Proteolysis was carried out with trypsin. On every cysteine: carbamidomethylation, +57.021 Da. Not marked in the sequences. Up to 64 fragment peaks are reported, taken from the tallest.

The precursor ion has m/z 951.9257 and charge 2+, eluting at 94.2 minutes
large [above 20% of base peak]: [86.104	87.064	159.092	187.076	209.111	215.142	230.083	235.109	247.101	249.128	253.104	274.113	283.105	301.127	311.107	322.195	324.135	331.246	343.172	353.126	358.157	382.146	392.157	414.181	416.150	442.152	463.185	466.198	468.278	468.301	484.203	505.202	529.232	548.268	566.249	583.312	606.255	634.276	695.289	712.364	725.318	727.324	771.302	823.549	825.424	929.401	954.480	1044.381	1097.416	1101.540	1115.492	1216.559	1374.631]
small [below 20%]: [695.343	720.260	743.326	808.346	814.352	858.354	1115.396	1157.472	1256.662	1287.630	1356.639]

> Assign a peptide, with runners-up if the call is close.
DANDLSADFELEDHAIK
Confidence in the match: 0.99

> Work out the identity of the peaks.
324.135	internal-DHA
583.312	y5
187.076	b2
283.105	b3-18
468.301	y4
1216.559	y10
416.150	b4
463.185	internal-ADFE
1374.631	y12
529.232	b5
331.246	y3
1101.540	y9
954.480	y8
712.364	y6
358.157	internal-LED
825.424	y7
1287.630	y11
1356.639	y12-18
695.343	y6-17

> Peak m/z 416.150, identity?
The ion observed at m/z 416.150 is b4. It represents the first 4 residues (DAND), charge 1+.

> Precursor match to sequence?
The calculated m/z equals 951.9394; accordingly, the error equals -14.4 ppm.

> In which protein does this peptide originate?
Ribosome maturation factor RimP (rimP, O25687, Helicobacter pylori), residues 114 to 130.

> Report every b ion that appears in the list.
b2, b4 and b5.